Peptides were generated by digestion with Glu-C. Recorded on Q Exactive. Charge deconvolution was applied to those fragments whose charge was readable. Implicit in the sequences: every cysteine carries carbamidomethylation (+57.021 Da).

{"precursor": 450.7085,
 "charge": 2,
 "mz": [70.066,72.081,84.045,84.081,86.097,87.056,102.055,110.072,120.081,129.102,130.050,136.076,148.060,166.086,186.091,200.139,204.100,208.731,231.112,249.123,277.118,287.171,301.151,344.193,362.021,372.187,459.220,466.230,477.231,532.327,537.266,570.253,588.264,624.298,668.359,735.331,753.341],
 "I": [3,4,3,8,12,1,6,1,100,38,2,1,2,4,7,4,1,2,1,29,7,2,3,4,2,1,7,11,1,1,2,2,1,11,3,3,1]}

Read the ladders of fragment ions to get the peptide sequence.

The neutral mass calculated from the precursor m/z 450.7085 and charge 2+ is 899.402 Da.

y-ion series, C-terminus onward, starting at 19.018 (water plus a proton):
y1 166.086: +147.068 = F
y? 466.230: +300.144 = a gap, left open
y? 537.266: +71.036 = A
y? 624.298: +87.032 = S
y? 753.341: +129.043 = E
Spacing between the final y ion and MH+: 147.07 = F

Take a proton (1.007) as the start and read the b series from the N-terminus:
b2 277.118: +276.111 = a gap consistent with E + F
b? 735.331: +458.213 = a gap, left open
From the last b ion to the whole peptide (MH+ - H2O): 147.07 = F

These singly charged ions give only part of the sequence: FESA[gap 300.144]F.

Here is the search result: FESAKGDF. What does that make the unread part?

KGD accounts for the 300.144 gap (calc. 300.143).
Whole peptide: calculated 899.402 Da, measured 899.402.

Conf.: 99%
Identified fragments:
  166.086 y1
  466.230 y4
  537.266 y5
  624.298 y6
  753.341 y7
  277.118 b2
  735.331 b7
  249.123 a2
  200.139 internal-AK
  287.171 internal-SAK
  301.151 internal-KGD
  344.193 internal-SAKG
  372.187 internal-AKGD
  84.045 immonium E-H2O
  84.081 immonium K-NH3
  102.055 immonium E
  120.081 immonium F